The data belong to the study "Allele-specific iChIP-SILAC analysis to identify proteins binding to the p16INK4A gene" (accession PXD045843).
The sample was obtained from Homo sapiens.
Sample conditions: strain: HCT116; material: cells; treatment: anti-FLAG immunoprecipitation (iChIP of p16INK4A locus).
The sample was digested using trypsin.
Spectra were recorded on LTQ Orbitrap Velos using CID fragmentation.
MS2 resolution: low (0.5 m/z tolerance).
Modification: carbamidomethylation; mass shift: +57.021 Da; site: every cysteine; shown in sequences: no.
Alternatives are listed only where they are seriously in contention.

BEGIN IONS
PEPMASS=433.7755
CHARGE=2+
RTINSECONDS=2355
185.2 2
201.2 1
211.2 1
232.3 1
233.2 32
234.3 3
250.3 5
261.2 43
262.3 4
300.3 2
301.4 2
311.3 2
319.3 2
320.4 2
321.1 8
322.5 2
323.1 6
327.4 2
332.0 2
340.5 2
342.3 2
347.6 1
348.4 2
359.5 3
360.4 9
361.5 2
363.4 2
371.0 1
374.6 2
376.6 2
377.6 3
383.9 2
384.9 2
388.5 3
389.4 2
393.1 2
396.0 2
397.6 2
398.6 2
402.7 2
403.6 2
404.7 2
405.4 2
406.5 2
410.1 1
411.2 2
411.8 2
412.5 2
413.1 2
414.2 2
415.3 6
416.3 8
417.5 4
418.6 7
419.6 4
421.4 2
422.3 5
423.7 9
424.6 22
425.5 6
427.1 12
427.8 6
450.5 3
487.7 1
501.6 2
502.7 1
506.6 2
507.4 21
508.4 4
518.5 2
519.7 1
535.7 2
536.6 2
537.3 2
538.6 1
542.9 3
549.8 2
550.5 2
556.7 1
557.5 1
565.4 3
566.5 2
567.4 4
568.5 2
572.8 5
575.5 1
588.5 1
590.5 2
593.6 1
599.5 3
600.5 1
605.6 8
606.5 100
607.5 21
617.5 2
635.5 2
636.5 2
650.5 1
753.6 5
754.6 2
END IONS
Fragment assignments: {"233.2": "a2", "250.3": "y2", "261.2": "b2", "360.4": "b3", "361.5": "b3 M+1", "424.6": "prec-H2O++", "450.5": "y4", "507.4": "y5", "508.4": "y5 M+1", "599.5": "b6-H2O", "600.5": "b6-H2O M+1", "606.5": "y6", "607.5": "y6 M+1", "617.5": "b6", "753.6": "y7", "754.6": "y7 M+1"}
ID: LFVGSIPK(+6)
How sure: 0.99
Molecular formula: C36[13C]6H69N9O10 | Cleavages seen: 5 of 7 | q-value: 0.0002 | Order not shown by the fragments: S5-I6, P7-K8